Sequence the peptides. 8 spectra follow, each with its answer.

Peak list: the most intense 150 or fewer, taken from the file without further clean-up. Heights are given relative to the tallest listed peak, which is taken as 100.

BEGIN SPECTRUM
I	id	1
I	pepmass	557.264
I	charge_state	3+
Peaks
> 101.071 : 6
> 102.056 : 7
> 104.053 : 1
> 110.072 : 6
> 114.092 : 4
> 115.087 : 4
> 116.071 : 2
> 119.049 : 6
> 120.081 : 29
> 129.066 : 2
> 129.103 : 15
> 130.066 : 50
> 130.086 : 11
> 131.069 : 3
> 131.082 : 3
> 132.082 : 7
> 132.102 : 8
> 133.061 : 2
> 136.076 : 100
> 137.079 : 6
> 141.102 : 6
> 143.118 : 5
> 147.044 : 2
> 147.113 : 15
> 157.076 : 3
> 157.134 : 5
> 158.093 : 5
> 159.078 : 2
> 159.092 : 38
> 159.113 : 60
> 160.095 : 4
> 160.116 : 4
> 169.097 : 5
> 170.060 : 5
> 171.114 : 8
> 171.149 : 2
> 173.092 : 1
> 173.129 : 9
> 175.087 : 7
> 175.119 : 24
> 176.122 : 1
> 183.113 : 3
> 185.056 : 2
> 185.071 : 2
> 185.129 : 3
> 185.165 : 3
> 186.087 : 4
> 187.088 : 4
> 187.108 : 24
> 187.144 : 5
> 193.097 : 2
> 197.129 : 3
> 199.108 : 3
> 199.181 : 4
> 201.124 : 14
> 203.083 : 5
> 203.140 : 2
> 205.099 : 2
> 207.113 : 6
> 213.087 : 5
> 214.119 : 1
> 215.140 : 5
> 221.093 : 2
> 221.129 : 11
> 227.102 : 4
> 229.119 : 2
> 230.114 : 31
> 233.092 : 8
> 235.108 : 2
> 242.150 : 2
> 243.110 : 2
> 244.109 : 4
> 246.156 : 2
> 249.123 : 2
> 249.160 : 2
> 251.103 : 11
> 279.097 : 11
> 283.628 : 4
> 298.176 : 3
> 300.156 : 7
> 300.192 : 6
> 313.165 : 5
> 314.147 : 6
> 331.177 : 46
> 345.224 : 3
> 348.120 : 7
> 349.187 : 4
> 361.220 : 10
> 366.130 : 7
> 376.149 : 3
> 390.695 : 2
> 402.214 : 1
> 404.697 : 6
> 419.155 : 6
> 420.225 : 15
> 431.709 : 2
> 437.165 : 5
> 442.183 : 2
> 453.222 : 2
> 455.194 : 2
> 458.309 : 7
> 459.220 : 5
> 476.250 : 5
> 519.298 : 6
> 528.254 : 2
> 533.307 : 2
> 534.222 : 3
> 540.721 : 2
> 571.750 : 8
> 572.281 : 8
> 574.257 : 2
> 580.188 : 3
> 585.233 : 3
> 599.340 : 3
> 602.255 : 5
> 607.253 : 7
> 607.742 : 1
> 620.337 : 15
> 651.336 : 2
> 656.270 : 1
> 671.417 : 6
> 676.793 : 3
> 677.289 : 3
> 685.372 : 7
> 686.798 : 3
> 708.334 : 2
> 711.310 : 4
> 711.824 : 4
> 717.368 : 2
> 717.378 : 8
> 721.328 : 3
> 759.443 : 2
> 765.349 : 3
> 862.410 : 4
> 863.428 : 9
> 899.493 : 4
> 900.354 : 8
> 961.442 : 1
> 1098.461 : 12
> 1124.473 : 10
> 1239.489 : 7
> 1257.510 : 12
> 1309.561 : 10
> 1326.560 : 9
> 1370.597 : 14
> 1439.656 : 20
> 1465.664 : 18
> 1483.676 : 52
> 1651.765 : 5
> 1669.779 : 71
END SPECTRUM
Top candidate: SVLIDLEPGTMDSVR with a calcium ion in place of two protons (+37.947 Da); the site is not settled
Confidence: 90%
Fragment ions: 104.053 M immonium, 158.093 y1-NH3, 159.113 a2, 160.116 a2+i, 169.097 b2-H2O, 175.119 y1, 176.122 y1+i, 187.108 b2, 230.114 y4-NH3²⁺, 300.192 b3, 348.120 int TMD, 361.220 y3, 431.709 y8²⁺, 459.220 y4-NH3, 476.250 y4, 528.254 y14³⁺, 571.750 y10²⁺, 676.793 y12-H2O²⁺, 677.289 y12-H2O²⁺+i, 708.334 y6, 765.349 y7, 862.410 y8, 1124.473 y10-H2O, 1239.489 y11-H2O, 1257.510 y11, 1309.561 b12, 1370.597 y12, 1465.664 y13-H2O, 1483.676 y13, 1669.779 p

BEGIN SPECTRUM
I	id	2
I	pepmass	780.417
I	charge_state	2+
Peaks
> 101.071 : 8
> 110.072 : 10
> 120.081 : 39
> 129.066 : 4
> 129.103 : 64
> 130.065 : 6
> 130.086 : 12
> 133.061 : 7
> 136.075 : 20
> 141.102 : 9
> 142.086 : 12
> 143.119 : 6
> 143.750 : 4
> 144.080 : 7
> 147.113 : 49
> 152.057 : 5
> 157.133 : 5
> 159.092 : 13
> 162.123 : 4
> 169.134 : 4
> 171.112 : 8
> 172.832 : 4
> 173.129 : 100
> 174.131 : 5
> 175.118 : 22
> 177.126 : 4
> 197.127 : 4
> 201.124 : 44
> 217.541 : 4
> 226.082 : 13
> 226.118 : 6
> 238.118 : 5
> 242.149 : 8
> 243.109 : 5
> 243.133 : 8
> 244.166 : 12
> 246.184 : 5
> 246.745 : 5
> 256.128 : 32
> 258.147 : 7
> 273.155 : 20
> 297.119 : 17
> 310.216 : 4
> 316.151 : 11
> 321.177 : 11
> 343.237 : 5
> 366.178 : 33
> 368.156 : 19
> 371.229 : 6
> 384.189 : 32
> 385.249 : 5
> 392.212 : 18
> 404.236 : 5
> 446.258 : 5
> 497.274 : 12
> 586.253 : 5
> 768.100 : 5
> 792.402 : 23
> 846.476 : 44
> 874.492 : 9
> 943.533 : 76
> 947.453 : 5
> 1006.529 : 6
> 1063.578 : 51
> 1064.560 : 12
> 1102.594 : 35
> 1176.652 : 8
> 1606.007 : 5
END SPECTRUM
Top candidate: [+27.9949]-INQIGTISEAIASSK
Confidence: 85%
Fragment ions: 101.071 Q immonium, 129.103 y1-H2O, 130.086 y1-NH3, 142.086 b1, 147.113 y1, 238.118 b2-H2O, 256.128 b2, 321.177 y3, 366.178 b3-H2O, 384.189 b3, 392.212 y4, 497.274 b4, 792.402 y8, 1006.529 y10, 1063.578 y11, 1176.652 y12

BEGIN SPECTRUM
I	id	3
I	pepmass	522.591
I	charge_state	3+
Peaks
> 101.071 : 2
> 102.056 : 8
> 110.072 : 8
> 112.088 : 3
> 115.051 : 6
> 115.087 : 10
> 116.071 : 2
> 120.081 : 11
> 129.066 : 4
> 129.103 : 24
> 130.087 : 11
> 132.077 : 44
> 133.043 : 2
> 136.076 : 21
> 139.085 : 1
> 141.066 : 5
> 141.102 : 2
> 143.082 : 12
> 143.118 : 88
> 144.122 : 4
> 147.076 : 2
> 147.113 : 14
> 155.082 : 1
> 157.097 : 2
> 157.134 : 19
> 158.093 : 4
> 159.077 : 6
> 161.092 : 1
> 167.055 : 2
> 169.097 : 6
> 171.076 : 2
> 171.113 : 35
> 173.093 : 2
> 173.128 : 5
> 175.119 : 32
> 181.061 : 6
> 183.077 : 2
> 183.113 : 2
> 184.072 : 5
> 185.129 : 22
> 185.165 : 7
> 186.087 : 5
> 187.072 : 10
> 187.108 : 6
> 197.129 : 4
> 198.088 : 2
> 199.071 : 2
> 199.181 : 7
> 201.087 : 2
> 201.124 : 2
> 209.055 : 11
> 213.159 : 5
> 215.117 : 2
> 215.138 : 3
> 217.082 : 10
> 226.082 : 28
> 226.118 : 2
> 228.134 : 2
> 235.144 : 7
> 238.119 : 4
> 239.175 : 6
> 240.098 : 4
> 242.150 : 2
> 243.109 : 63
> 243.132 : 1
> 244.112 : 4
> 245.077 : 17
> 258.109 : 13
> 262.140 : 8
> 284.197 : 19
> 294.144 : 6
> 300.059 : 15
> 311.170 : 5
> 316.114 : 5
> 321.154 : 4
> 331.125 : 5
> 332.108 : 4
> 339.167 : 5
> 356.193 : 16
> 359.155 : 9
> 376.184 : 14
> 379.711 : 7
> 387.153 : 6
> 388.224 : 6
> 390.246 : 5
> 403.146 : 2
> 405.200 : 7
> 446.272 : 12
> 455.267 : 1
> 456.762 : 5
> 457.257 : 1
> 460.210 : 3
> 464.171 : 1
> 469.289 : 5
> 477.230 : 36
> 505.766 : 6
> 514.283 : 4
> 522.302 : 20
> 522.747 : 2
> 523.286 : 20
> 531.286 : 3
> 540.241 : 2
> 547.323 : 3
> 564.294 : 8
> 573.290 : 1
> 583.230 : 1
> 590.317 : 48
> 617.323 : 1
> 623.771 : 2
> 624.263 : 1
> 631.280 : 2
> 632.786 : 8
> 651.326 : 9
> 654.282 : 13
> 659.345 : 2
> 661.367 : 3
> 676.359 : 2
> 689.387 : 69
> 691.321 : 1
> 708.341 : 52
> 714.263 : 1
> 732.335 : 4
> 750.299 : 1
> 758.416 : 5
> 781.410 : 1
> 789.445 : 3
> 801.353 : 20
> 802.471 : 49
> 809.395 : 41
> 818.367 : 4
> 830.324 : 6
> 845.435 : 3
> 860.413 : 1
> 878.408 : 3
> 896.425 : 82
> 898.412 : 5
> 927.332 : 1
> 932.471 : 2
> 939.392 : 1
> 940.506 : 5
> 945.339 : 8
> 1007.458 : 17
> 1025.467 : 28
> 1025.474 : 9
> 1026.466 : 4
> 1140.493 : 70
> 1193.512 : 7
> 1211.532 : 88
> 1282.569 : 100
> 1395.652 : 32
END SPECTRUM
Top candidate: GLLAADESTGSC[+71.0371]SKR
Confidence: 90%
Fragment ions: 102.056 E immonium, 112.088 R-NH3 immonium, 115.087 int AA-CO, 141.066 int TG-H2O, 143.082 int AA, 143.118 a2, 144.122 a2+i, 157.134 int LA-CO, 158.093 y1-NH3, 159.077 int TG, 171.113 b2, 175.119 y1, 185.129 int LA, 187.072 int AD, 199.071 int ES-H2O, 217.082 int ES, 245.077 int DE, 258.109 int AAD, 284.197 b3, 316.114 int ADE, 332.108 int DES, 387.153 int AADE, 390.246 y3, 403.146 int ADES, 405.200 y7²⁺, 564.294 y4, 632.786 y12-H2O²⁺, 651.326 y5, 691.321 y6-NH3, 708.341 y6, 809.395 y7, 878.408 y8-H2O, 896.425 y8, 1007.458 y9-H2O, 1025.467 y9, 1026.466 y9+i, 1140.493 y10, 1193.512 y11-H2O, 1211.532 y11, 1282.569 y12, 1395.652 y13

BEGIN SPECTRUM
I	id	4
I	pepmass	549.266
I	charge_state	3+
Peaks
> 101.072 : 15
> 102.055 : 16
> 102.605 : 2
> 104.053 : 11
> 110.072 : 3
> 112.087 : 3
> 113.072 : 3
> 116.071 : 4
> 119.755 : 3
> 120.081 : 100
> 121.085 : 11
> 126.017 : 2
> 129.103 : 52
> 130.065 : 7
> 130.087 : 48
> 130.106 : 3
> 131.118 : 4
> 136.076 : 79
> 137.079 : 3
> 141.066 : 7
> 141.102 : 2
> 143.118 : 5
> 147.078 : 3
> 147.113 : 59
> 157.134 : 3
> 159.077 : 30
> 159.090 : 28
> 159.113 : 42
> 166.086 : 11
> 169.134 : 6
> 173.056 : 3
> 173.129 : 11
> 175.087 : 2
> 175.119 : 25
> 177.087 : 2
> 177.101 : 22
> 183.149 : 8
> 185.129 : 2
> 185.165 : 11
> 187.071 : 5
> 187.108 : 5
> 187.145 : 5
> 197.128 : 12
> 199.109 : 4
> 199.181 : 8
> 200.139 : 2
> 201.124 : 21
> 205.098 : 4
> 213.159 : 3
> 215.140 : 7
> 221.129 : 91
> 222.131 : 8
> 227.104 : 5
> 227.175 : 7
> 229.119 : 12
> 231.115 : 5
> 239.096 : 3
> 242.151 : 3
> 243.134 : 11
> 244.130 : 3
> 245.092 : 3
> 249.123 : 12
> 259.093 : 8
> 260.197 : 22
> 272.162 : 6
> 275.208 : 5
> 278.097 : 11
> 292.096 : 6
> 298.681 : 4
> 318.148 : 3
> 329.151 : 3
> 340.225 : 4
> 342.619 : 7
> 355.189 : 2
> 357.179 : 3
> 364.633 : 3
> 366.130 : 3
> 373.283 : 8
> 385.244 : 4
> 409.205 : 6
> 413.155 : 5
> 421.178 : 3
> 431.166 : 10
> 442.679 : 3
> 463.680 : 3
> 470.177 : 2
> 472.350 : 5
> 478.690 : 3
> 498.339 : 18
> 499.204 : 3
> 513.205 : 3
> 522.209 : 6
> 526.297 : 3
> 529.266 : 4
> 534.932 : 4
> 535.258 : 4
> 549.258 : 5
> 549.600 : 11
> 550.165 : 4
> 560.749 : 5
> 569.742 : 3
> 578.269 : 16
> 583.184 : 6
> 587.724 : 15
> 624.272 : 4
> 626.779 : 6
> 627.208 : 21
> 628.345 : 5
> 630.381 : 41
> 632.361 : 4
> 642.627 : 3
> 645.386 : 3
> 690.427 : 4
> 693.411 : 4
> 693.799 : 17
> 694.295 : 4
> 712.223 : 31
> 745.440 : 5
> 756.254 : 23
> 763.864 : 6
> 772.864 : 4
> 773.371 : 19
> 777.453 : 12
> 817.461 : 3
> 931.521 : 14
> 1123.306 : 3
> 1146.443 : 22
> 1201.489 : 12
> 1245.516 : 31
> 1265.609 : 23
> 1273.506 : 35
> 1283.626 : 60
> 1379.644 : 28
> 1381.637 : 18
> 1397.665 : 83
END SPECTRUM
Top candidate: TFNPEEISSMVLLK + a calcium ion in place of two protons (+37.947 Da) (site open)
Confidence: 90%
Fragment ions: 102.055 E immonium, 104.053 M immonium, 120.081 F immonium, 121.085 F immonium+i, 129.103 y1-H2O, 130.087 y1-NH3, 130.106 y1-H2O+i, 147.113 y1, 173.129 int IS-CO, 185.165 int VL-CO, 187.145 y3²⁺, 199.109 int PE-CO, 199.181 int LL-CO, 201.124 int IS, 213.159 int VL, 221.129 a2, 222.131 a2+i, 227.104 int PE, 227.175 int LL, 231.115 b2-H2O, 249.123 b2, 260.197 y2, 318.148 int SMV, 373.283 y3, 472.350 y4, 529.266 y9²⁺, 690.427 y6, 756.254 b6, 763.864 y13-H2O²⁺, 772.864 y13²⁺, 777.453 y7, 1245.516 a11, 1265.609 y11-H2O, 1273.506 b11, 1283.626 y11, 1379.644 y12-H2O, 1397.665 y12

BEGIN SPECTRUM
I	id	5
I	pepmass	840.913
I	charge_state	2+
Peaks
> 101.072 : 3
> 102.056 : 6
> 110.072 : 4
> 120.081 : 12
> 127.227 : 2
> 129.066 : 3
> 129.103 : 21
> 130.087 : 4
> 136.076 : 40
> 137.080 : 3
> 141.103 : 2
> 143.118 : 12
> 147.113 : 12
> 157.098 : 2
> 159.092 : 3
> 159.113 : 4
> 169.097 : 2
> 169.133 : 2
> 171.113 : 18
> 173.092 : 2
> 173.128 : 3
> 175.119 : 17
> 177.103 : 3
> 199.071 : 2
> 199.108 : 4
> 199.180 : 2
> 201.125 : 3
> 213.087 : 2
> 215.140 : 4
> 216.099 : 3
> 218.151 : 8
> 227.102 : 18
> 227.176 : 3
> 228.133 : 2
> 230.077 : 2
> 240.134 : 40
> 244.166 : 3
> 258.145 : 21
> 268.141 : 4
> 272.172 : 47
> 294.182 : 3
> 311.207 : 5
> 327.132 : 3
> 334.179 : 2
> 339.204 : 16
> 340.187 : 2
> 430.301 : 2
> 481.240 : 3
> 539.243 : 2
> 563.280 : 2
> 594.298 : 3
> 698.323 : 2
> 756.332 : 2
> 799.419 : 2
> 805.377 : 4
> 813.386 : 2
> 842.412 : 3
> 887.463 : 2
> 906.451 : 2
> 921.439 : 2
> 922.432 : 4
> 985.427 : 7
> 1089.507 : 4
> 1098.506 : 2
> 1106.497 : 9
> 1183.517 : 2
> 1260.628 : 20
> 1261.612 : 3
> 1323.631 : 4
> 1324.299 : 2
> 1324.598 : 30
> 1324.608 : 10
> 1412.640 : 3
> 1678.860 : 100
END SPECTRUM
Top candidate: GLSVPELTQQ[+0.9840]M[+15.9949]FDAK
Confidence: 85%
Close rivals: GLSVPELTQ[+0.9840]QM[+15.9949]FDAK (confidence 10%)
The peaks do not settle the modification site.
Fragment ions for the first candidate: 101.072 Q immonium, 102.056 E immonium, 120.081 F immonium, 129.103 y1-H2O, 130.087 y1-NH3, 143.118 a2, 147.113 y1, 171.113 b2, 201.125 y2-NH3, 218.151 y2, 240.134 b3-H2O, 258.145 b3, 339.204 b4-H2O, 340.187 int PEL, 563.280 y5-CH4SO, 756.332 y6, 985.427 y8, 1098.506 y9, 1324.608 y11

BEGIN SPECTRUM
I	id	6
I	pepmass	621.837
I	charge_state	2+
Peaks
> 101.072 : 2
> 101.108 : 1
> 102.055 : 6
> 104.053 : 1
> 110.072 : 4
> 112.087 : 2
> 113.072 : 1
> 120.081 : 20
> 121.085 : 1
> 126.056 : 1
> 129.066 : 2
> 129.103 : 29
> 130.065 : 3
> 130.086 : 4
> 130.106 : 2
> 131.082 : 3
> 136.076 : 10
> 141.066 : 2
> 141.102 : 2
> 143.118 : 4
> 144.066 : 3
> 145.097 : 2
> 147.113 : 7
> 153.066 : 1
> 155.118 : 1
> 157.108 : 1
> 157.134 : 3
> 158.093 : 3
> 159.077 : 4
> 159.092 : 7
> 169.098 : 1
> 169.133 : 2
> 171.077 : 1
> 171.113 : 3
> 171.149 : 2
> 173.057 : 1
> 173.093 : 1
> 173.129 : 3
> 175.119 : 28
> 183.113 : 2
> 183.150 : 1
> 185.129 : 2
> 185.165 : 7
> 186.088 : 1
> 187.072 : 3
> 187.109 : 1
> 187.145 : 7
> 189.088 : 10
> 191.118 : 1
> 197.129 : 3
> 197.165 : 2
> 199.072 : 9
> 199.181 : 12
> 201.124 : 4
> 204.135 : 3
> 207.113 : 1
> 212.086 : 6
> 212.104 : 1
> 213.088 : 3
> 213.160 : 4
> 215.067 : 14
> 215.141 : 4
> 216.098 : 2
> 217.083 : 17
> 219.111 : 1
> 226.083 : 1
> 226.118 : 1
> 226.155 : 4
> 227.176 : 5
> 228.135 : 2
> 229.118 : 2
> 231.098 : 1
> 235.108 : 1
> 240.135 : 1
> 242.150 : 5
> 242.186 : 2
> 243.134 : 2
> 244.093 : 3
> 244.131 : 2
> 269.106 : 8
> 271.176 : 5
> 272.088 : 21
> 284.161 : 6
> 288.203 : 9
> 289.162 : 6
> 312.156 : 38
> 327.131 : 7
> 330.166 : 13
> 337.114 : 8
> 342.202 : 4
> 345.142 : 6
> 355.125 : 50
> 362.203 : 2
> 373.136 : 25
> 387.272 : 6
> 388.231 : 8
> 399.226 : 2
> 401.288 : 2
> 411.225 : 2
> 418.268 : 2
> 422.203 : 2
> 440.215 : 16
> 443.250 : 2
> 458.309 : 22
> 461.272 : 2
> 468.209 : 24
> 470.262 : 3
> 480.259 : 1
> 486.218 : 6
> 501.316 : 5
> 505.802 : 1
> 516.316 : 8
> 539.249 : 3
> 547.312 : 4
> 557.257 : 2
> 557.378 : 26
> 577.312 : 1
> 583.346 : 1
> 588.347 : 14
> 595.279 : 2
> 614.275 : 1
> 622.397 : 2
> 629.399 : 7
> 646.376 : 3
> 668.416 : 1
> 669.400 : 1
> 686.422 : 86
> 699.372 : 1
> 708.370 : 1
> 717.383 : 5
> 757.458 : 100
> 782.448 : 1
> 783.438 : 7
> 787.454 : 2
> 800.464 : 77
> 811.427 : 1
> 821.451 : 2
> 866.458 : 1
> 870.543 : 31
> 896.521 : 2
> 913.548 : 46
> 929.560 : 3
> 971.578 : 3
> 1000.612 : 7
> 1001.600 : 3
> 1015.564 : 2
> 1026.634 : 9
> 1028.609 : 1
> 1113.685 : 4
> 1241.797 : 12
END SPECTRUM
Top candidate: [+27.9949]-DAGTIAGLEVLR
Confidence: 85%
Fragment ions: 101.072 int AG-CO, 102.055 E immonium, 112.087 R-NH3 immonium, 129.066 int AG, 131.082 int GT-CO, 141.066 int GT-H2O, 143.118 int GL-CO, 157.108 y1-H2O, 157.134 int IA-CO, 158.093 y1-NH3, 159.077 int GT, 171.113 int GL, 175.119 y1, 185.129 int IA, 185.165 int VL-CO, 187.072 a2, 187.145 int TI-CO, 197.129 int TI-H2O, 201.124 int EV-CO, 213.160 int VL, 215.067 b2, 215.141 int TI, 229.118 int EV, 242.150 int IAG, 243.134 int LE, 244.093 a3, 271.176 y2-NH3, 272.088 b3, 288.203 y2, 342.202 int LEV, 345.142 a4, 355.125 b4-H2O, 373.136 b4, 387.272 y3, 399.226 int GLEV, 468.209 b5-H2O, 486.218 b5, 505.802 y10-H2O²⁺, 516.316 y4, 539.249 b6-H2O, 557.257 b6, 614.275 b7, 629.399 y5, 668.416 y6-H2O, 669.400 y6-NH3, 686.422 y6, 757.458 y7, 870.543 y8, 1028.609 y10

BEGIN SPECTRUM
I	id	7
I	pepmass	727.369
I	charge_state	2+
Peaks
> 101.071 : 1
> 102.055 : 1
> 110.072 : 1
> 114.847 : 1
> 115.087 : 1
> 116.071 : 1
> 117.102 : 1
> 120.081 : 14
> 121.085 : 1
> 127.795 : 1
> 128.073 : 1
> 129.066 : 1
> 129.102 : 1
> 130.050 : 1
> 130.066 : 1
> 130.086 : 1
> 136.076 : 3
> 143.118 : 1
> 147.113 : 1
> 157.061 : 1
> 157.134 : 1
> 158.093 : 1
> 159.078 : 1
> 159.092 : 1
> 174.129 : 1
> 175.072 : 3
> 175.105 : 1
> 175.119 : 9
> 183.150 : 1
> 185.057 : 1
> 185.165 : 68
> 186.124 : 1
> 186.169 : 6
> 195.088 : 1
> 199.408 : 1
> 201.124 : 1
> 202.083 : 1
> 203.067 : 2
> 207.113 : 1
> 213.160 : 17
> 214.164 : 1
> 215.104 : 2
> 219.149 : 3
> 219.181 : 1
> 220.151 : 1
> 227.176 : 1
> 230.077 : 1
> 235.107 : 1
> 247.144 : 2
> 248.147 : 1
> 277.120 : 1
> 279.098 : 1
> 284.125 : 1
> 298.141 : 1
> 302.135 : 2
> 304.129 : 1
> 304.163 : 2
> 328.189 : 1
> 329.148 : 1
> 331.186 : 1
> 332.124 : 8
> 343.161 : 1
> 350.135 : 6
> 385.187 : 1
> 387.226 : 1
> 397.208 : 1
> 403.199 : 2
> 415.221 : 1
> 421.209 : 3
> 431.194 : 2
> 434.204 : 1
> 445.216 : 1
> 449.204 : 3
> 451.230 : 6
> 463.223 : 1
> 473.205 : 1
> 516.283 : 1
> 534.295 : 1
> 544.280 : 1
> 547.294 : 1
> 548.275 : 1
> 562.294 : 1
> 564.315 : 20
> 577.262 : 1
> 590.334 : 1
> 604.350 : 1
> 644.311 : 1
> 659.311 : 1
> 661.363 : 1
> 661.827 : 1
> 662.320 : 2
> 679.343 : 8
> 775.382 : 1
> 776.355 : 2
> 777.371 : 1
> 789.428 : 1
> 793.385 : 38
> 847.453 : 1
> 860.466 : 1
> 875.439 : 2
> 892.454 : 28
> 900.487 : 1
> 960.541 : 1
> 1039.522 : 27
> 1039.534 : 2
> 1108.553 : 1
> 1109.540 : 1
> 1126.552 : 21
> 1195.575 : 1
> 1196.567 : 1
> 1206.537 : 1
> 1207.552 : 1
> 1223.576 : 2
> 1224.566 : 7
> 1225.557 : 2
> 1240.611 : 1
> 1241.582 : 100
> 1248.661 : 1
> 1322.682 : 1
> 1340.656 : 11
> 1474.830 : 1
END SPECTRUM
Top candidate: IVN[+0.9840]SFVNDLFER
Confidence: 99%
Fragment ions: 102.055 E immonium, 120.081 F immonium, 121.085 F immonium+i, 158.093 y1-NH3, 175.072 int N[+0.9840]S-CO, 175.119 y1, 185.057 int N[+0.9840]S-H2O, 185.165 a2, 186.169 a2+i, 202.083 int ND-CO, 203.067 int N[+0.9840]S, 207.113 int SF-CO, 213.160 b2, 214.164 b2+i, 215.104 int VN[+0.9840], 219.149 int FV-CO, 220.151 int FV-CO+i, 230.077 int ND, 235.107 int SF, 247.144 int FV, 248.147 int FV+i, 277.120 int FE, 284.125 int VN[+0.9840]S-H2O, 302.135 int VN[+0.9840]S, 304.163 y2, 328.189 b3, 329.148 int VND, 332.124 int N[+0.9840]SF-H2O, 343.161 int NDL, 350.135 int N[+0.9840]SF, 387.226 a4, 397.208 b4-H2O, 415.221 b4, 434.204 y3-NH3, 449.204 int VN[+0.9840]SF, 451.230 y3, 534.295 a5, 544.280 b5-H2O, 547.294 y4-NH3, 562.294 b5, 564.315 y4, 661.363 b6, 661.827 y11-H2O²⁺, 662.320 y5-NH3, 679.343 y5, 775.382 y6-H2O, 776.355 y6-NH3, 793.385 y6, 892.454 y7, 1039.522 y8, 1108.553 y9-H2O, 1126.552 y9, 1223.576 y10-H2O, 1224.566 y10-NH3, 1241.582 y10, 1340.656 y11

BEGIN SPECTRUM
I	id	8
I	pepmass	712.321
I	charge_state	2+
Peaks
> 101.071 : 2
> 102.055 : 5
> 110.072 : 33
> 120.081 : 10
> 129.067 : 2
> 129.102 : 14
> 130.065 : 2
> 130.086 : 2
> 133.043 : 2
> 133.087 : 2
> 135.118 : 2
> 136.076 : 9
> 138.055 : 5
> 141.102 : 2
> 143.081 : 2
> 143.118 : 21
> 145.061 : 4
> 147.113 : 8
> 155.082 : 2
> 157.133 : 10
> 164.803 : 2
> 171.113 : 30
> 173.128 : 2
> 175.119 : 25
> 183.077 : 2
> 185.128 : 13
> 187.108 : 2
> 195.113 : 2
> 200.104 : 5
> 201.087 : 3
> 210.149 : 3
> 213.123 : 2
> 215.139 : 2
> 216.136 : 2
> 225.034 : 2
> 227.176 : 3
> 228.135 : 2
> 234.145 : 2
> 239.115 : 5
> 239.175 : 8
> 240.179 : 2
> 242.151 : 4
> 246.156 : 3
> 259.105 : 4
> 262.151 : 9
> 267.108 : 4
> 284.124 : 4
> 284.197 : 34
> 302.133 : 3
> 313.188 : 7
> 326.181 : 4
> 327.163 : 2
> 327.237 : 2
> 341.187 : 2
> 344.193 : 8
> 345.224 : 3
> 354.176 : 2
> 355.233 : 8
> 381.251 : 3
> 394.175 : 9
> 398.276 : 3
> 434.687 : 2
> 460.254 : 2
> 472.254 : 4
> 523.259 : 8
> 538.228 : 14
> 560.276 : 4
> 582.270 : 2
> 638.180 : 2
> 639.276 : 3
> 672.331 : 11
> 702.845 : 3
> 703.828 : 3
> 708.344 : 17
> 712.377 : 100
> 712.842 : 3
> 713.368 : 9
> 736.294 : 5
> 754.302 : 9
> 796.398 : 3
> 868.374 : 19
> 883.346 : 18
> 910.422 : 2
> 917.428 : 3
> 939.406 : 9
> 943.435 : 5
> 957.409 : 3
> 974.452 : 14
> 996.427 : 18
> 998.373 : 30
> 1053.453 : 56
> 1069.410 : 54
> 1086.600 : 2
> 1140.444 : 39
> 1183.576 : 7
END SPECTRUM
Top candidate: GLLAADES[+27.9949]TGSC[+57.0215]SK
Confidence: 90%
Fragment ions: 102.055 E immonium, 129.102 y1-H2O, 130.086 y1-NH3, 133.043 C(cam) immonium, 143.118 a2, 147.113 y1, 171.113 b2, 216.136 y2-H2O, 234.145 y2, 284.197 b3, 327.237 a4, 355.233 b4, 394.175 y3, 538.228 y5, 639.276 y6, 736.294 y7-H2O, 754.302 y7, 883.346 y8, 943.435 b10, 998.373 y9, 1069.410 y10, 1140.444 y11

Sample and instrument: Sample origin: Trypanosoma brucei. Proteins were subjected to digestion with trypsin. These spectra were measured on Q Exactive. Fragment m/z values are singly charged equivalents where a charge could be assigned, and as recorded otherwise.